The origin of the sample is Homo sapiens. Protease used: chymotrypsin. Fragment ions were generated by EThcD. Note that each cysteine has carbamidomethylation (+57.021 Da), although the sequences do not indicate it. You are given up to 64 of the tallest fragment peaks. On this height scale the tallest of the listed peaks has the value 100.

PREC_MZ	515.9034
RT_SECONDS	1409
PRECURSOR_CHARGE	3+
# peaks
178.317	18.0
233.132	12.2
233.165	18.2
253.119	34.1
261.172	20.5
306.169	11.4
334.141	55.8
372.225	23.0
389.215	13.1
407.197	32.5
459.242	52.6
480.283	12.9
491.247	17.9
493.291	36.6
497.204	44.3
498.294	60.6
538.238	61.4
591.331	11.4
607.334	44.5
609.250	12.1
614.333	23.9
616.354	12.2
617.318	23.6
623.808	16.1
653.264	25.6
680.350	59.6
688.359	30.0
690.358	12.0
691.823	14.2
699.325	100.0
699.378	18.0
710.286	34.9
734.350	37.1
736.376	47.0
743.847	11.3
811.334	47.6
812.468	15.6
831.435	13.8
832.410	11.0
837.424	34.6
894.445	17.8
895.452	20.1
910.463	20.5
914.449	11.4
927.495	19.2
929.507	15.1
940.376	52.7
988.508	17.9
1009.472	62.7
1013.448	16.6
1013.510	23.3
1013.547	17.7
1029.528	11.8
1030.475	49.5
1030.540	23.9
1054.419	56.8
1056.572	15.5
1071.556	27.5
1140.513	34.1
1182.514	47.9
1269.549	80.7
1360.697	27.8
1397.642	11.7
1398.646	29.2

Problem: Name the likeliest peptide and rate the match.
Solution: M(+15.99)IEMDGTENKSKF [high]

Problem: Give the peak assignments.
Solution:
233.13	a2
407.20	c3
493.29	z4
538.24	c4
607.33	z5
653.26	c5
691.82	z12++
699.33	c12++
710.29	c6
736.38	z6
811.33	c7
837.42	z7
894.45	z8
895.45	z8+H
910.46	y8
940.38	c8
1009.47	z9
1054.42	c9
1140.51	z10
1182.51	c10
1269.55	c11
1397.64	c12

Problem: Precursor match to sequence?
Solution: The calculated m/z comes out at 515.9023, for an error of +2.1 ppm.

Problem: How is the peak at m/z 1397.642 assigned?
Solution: The peak at m/z 1397.642 belongs to c12, i.e. the first 12 residues (MIEMDGTENKSK), charge 1+.

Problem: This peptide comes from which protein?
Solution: Alpha-enolase (ENO1, P06733), residues 94 to 106.